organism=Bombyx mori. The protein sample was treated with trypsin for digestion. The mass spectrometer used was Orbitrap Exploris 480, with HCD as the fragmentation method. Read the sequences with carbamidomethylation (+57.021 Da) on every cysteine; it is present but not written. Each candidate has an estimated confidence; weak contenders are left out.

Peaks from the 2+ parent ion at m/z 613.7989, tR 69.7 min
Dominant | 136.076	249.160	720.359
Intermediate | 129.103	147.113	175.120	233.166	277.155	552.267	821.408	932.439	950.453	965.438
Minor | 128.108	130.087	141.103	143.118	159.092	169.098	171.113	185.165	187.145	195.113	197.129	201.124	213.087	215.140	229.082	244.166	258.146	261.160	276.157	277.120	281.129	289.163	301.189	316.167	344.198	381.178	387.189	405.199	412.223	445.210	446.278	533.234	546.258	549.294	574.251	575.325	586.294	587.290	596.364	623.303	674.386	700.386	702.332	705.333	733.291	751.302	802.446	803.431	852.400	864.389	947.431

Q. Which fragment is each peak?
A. y1-H2O 129.103, y1-NH3 130.087, immonium Y 136.076, PA-CO internal 141.103, y1 147.113, PA internal 169.098, a2 249.160, y2-H2O 258.146, y2 276.157, FE internal 277.120, b2 277.155, PAF internal 316.167, y3-H2O 387.189, y3 405.199, PAFE internal 445.210, y4 552.267, PAFEE internal 574.251, b5-H2O 586.294, y5 623.303, y6 720.359, y7 821.408, y8-H2O 932.439, y8 950.453

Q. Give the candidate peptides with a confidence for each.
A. YIETPAFEEK
ID confidence: 99%
Other contenders: none in contention